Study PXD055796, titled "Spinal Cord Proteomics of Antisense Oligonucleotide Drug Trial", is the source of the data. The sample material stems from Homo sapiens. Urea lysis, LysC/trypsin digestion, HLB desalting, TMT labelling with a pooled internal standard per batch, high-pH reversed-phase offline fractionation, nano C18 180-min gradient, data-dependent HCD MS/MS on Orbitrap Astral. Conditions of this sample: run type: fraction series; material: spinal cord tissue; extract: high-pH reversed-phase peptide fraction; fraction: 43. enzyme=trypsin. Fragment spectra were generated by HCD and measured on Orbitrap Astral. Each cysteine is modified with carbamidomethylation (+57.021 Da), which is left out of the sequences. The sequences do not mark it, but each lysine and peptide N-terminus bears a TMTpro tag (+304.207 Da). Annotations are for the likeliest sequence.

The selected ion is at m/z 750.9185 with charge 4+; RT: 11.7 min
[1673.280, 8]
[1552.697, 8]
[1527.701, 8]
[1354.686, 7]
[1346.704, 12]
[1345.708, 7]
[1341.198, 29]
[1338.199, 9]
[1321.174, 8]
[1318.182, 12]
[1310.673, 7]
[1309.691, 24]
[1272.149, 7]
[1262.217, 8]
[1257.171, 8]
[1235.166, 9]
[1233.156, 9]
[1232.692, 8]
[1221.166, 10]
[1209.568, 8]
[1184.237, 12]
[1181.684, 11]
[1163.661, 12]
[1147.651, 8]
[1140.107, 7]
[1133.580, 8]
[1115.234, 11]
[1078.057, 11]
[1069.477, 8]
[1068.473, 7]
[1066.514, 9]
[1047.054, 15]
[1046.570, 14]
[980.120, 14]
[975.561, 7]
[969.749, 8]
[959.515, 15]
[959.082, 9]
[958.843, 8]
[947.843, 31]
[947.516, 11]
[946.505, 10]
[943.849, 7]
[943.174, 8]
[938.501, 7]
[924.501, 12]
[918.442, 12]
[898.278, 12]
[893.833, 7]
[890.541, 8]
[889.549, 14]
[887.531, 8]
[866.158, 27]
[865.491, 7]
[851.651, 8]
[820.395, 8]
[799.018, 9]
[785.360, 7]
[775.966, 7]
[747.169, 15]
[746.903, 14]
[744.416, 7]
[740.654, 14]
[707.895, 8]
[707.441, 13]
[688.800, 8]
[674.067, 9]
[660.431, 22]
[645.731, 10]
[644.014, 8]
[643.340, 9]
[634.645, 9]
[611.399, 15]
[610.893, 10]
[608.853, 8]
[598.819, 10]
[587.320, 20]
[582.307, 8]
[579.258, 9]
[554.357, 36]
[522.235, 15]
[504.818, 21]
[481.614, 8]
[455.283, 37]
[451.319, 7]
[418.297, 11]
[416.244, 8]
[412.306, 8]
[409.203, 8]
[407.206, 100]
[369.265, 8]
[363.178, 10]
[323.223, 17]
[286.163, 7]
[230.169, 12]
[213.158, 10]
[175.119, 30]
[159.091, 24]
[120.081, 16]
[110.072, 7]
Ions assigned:
  175.119 y1
  407.206 y3
  522.235 y4
  1068.473 y10
  1046.570 y19^2
  369.265 b1^2
  455.283 b3^2
  504.818 b4^2
  554.357 b5^2
  610.893 b6^2
  660.431 b7^2
  865.491 b19^3
  120.081 Imm-F
  159.091 Imm-W
  1069.477 y10+i
Peptide: KGDVVIVLTGWRPGSGFTN(deam)TMR, fairly high
Formula: C122[13C]14H220N32[15N]4O37S
Mass error: -2.1 ppm
Share of listed intensity explained: 29%
Cleavages seen: 10 of 21
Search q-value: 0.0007
Observed mass: 2999.645 Da